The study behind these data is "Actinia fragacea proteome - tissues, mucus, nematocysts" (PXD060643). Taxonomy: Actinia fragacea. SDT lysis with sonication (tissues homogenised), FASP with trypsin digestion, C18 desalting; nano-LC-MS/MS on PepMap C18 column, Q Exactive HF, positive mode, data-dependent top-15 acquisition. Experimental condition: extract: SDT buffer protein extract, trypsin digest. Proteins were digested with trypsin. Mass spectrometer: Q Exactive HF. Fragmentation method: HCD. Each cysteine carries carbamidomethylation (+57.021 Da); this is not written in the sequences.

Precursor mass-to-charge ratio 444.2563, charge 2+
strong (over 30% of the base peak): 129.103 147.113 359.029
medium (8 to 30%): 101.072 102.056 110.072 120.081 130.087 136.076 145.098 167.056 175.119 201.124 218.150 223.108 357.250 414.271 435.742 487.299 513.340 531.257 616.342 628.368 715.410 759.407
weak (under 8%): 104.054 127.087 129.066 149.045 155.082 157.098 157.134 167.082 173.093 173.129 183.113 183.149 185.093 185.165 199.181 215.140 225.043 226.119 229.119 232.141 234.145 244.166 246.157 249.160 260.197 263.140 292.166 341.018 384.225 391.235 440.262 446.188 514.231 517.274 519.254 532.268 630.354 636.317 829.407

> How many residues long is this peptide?
A total of 8 residues.

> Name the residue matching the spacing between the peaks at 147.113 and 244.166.
With a residue mass of 97.053, proline (P) matches the gap of 97.053.

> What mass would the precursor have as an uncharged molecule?
886.498 Da, from (m/z − 1.00728) × 2.

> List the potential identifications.
VGTICLPK
P(correct): 95%

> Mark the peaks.
a2 (129.10); y1 (147.11); y1-NH3 (130.09); parent-NH3 2+ (435.74); y3 (357.25); b5 (531.26); y2 (244.17); y4 (517.27); b2 (157.10)